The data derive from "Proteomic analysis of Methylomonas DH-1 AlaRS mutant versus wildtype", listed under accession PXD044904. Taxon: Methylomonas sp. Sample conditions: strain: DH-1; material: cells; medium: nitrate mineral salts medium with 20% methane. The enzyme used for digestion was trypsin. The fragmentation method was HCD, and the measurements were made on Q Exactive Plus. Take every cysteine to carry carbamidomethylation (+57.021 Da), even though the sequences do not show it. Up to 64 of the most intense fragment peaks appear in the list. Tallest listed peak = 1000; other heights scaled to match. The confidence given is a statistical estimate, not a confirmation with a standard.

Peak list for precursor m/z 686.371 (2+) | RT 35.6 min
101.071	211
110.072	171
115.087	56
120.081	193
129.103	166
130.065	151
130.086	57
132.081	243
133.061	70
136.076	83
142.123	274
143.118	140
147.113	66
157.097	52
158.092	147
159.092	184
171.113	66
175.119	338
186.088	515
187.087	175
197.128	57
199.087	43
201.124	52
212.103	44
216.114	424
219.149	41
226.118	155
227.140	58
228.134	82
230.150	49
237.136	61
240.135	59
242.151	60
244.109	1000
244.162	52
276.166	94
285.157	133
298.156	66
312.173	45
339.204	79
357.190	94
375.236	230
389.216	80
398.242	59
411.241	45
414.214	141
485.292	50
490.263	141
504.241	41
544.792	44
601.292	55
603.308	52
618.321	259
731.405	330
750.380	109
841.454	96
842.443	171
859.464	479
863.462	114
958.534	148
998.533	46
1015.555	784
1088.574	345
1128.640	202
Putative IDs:
* GWLGVQIQDVTR | 99%
Modifications: none
Matched intensity: 63%
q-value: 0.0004
Neutral mass: 1370.727 Da
Order not fixed by the main ion series: G1-W2
Labelled peaks:
101.071	211 <Q immonium>
110.072	171 <none>
115.087	56 <none>
120.081	193 <none>
129.103	166 <internal GV-CO>
130.065	151 <none>
130.086	57 <none>
132.081	243 <none>
133.061	70 <none>
136.076	83 <none>
142.123	274 <none>
143.118	140 <internal LG-CO>
147.113	66 <none>
157.097	52 <internal GV>
158.092	147 <y1-NH3>
159.092	184 <W immonium>
171.113	66 <internal LG>
175.119	338 <y1>
186.088	515 <none>
187.087	175 <none>
197.128	57 <none>
199.087	43 <none>
201.124	52 <internal VT>
212.103	44 <none>
216.114	424 <a2>
219.149	41 <none>
226.118	155 <none>
227.140	58 <none>
228.134	82 <internal VQ>
230.150	49 <none>
237.136	61 <none>
240.135	59 <none>
242.151	60 <internal QI>
244.109	1000 <b2>
244.162	52 <none>
276.166	94 <y2>
285.157	133 <internal GVQ>
298.156	66 <none>
312.173	45 <none>
339.204	79 <none>
357.190	94 <b3>
375.236	230 <y3>
389.216	80 <none>
398.242	59 <internal LGVQ>
411.241	45 <none>
414.214	141 <b4>
485.292	50 <none>
490.263	141 <y4>
504.241	41 <none>
544.792	44 <none>
601.292	55 <y5-NH3>
603.308	52 <none>
618.321	259 <y5>
731.405	330 <y6>
750.380	109 <none>
841.454	96 <y7-H2O>
842.443	171 <y7-NH3>
859.464	479 <y7>
863.462	114 <none>
958.534	148 <y8>
998.533	46 <y9-NH3>
1015.555	784 <y9>
1088.574	345 <none>
1128.640	202 <y10>